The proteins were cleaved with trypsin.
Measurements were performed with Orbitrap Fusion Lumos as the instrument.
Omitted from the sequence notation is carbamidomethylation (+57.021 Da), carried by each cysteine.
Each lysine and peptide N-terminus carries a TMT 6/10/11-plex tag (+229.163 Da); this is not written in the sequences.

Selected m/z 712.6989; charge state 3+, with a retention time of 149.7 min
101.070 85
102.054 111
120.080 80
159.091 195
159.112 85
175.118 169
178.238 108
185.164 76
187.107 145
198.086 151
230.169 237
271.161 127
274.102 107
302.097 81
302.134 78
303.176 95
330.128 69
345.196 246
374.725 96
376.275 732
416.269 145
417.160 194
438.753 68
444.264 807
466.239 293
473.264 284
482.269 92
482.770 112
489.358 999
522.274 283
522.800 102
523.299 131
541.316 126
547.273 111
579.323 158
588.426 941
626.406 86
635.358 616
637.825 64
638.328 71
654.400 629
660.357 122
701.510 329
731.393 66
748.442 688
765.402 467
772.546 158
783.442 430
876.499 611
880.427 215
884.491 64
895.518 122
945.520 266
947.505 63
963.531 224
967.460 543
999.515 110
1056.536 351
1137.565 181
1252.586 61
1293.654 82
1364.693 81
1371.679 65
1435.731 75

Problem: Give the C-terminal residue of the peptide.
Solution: R (arginine).

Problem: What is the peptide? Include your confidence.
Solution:
  DVPLETDGLSDWLYQR	confident

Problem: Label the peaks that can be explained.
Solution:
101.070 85 immonium Q
102.054 111 immonium E
120.080 80 unknown
159.091 195 immonium W
159.112 85 unknown
175.118 169 y1
178.238 108 unknown
185.164 76 unknown
187.107 145 unknown
198.086 151 unknown
230.169 237 cleaved tag
271.161 127 unknown
274.102 107 int TDG
302.097 81 unknown
302.134 78 unknown
303.176 95 y2
330.128 69 unknown
345.196 246 b1
374.725 96 unknown
376.275 732 unknown
416.269 145 a2
417.160 194 unknown
438.753 68 unknown
444.264 807 b2
466.239 293 y3
473.264 284 unknown
482.269 92 unknown
482.770 112 unknown
489.358 999 unknown
522.274 283 unknown
522.800 102 unknown
523.299 131 unknown
541.316 126 b3
547.273 111 unknown
579.323 158 y4
588.426 941 unknown
626.406 86 a4
635.358 616 unknown
637.825 64 unknown
638.328 71 unknown
654.400 629 b4
660.357 122 unknown
701.510 329 unknown
731.393 66 unknown
748.442 688 unknown
765.402 467 y5
772.546 158 unknown
783.442 430 b5
876.499 611 unknown
880.427 215 y6
884.491 64 b6
895.518 122 unknown
945.520 266 unknown
947.505 63 unknown
963.531 224 unknown
967.460 543 y7
999.515 110 b7
1056.536 351 b8
1137.565 181 y9
1252.586 61 y10
1293.654 82 unknown
1364.693 81 unknown
1371.679 65 b11
1435.731 75 unknown
Probably mixed in: YEILQSVDDAAIVIK (3+), giving y1 376.275, y2 489.358, b2 522.274, y3 588.426, b3 635.358, y4 701.510, b4 748.442, y5 772.546, b5 876.499, b6 963.531